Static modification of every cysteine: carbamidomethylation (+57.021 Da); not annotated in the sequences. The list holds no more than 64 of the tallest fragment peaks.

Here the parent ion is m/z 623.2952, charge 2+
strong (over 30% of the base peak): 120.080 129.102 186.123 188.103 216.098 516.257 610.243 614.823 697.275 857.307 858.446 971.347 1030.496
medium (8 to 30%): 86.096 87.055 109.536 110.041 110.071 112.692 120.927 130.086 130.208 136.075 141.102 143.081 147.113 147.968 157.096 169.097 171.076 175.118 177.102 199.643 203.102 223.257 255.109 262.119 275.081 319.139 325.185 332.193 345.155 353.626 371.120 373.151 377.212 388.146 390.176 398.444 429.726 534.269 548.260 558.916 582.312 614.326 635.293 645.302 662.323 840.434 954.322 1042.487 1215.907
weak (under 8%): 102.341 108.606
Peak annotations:
mz,ion
87.055,a1
129.102,y1-H2O
130.086,y1-NH3
147.113,y1
186.123,y2-H2O
188.103,a2
216.098,b2
255.109,b3-H2O
325.185,internal PVQ
332.193,y4
371.120,b4-NH3
388.146,b4
429.726,y8²⁺
534.269,y5
645.302,y6-NH3
662.323,y6
858.446,y8
1030.496,y10
Best candidate: NTGDPVQW(+15.99)GAGK (probable, 90%)
Elemental formula: C53H80N16O19
Theoretical neutral mass: 1244.5786 Da
Mass error: -2.2 ppm
Intensity explained: 34%
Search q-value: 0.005
Neutral mass: 1244.576 Da
Stretches of unproven order: N1-T2, G3-D4, P5-V6, G9-G11

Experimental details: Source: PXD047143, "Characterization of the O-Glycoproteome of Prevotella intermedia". Derived from Prevotella intermedia ATCC 25611 = DSM 20706. Conditions of this sample: strain: ATCC 25611. Proteolysis was carried out with trypsin. Acquisition instrument: Orbitrap Fusion Lumos.